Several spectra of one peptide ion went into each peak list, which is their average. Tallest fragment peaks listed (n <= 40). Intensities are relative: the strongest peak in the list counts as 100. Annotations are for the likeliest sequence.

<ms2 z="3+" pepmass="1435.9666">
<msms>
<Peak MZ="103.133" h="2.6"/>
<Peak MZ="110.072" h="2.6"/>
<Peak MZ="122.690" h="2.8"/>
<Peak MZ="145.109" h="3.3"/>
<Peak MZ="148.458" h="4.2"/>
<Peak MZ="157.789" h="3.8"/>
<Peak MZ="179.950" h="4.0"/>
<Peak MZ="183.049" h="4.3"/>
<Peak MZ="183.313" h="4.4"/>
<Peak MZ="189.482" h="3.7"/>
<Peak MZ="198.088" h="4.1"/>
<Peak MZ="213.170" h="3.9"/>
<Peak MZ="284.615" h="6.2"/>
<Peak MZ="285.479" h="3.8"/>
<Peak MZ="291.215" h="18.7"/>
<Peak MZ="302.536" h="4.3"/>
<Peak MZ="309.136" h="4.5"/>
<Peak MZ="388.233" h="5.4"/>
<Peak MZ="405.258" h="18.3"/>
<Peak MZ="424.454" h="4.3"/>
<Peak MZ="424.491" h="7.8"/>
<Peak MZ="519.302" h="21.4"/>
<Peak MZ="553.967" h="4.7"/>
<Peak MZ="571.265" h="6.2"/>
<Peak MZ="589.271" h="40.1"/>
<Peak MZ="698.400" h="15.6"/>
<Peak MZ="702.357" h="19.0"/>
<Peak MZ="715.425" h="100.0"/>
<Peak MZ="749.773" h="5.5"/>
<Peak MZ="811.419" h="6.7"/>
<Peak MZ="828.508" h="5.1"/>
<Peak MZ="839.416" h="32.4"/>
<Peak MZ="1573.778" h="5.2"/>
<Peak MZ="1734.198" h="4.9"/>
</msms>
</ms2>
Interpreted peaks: 291.215 (y1 +K[iTRAQ4plex]) | 405.258 (y2 +N) | 519.302 (y3 +N) | 715.425 (y5 +PV) | 828.508 (y6 +I) | 589.271 (b4) | 702.357 (b5 +I) | 839.416 (b6 +H) | 388.233 (y2-17) | 698.400 (y5-17) | 571.265 (b4-18) | 811.419 (a6) | 110.072 (immonium H) | 145.109 (whole tag)
Putative IDs:
  [iTRAQ4plex]-QNSDIHPNINNDNNDNNENNDNNENNDNNIPVNNK[iTRAQ4plex]	60%

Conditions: Source species: Plasmodium falciparum. How were the ions fragmented? By HCD.